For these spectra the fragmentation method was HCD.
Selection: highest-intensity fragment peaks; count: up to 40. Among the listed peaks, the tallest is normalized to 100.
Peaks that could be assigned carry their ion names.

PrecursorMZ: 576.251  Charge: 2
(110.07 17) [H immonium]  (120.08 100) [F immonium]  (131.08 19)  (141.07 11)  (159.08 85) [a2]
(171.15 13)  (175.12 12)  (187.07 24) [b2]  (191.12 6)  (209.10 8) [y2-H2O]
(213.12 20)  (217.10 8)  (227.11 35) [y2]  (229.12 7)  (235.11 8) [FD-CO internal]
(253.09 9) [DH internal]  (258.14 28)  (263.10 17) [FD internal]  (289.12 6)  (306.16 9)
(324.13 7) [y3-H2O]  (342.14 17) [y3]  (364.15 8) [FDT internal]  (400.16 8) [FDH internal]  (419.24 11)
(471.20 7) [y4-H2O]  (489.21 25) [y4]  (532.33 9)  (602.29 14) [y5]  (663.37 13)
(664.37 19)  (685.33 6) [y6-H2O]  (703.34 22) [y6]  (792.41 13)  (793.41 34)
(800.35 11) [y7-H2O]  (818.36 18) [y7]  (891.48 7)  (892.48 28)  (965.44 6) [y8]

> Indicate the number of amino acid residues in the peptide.
Residues: 10.

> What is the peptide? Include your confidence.
DAFDTLFDHA (99%)